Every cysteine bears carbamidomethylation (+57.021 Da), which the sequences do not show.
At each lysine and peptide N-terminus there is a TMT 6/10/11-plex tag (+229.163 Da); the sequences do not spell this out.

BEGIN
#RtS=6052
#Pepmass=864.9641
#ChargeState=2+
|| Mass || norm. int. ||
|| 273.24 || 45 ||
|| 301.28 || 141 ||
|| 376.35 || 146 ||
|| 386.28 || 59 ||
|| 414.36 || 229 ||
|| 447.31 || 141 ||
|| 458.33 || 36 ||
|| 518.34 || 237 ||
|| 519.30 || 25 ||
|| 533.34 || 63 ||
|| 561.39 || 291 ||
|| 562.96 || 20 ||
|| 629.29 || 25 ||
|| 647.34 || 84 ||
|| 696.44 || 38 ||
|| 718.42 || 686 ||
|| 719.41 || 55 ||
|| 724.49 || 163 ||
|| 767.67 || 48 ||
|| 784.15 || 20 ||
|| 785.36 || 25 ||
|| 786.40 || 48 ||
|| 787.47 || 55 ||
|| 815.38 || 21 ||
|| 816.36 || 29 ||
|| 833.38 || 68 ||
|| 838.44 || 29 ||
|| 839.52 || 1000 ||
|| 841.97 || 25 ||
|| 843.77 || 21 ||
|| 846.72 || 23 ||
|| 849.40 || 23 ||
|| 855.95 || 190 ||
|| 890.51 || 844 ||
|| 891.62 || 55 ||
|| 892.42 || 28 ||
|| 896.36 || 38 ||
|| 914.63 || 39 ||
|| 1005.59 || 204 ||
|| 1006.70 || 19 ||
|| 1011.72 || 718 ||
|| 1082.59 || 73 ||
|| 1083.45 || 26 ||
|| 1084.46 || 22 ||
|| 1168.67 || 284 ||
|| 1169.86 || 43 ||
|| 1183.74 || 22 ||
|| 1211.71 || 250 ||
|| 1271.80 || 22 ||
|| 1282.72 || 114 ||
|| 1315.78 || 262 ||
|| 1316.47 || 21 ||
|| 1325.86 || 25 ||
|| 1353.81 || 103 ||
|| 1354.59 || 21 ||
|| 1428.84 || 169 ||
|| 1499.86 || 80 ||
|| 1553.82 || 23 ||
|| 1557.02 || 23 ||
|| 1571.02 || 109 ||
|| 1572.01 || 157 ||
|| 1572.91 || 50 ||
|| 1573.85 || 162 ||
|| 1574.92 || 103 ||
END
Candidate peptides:
1. ALFYDGDAEAAK (99%)
Modified residues: only the fixed ones; Chemical formula: C73[13C]8H123N15[15N]2O24; Calculated mass: 1727.9136 Da; Mass error: +0.0 ppm; Taxon: Paratrimastix pyriformis; Precursor neutral mass: 1727.914 Da; Order taken from the database: G6-D7
Marked peaks:
m/z 273.24: a1
m/z 301.28: b1
m/z 376.35: y1
m/z 386.28: a2
m/z 414.36: b2
m/z 447.31: y2
m/z 518.34: y3
m/z 519.30: y3 iso1
m/z 533.34: a3
m/z 561.39: b3
m/z 647.34: y4
m/z 696.44: a4
m/z 718.42: y5
m/z 719.41: y5 iso1
m/z 724.49: b4
m/z 839.52: b5
m/z 855.95: p-H2O²⁺
m/z 890.51: y7
m/z 891.62: y7 iso1
m/z 1005.59: y8
m/z 1006.70: y8 iso1
m/z 1011.72: b7
m/z 1082.59: b8
m/z 1083.45: b8 iso1
m/z 1168.67: y9
m/z 1169.86: y9 iso1
m/z 1183.74: a9
m/z 1211.71: b9
m/z 1282.72: b10
m/z 1315.78: y10
m/z 1353.81: b11
m/z 1428.84: y11

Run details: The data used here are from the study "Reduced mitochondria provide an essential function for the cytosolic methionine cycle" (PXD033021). Biological source: Paratrimastix pyriformis. Protease: trypsin. MS2 spectra: CID, acquired on Orbitrap Fusion. Fragments were measured at unit resolution, so match them within 0.5 m/z.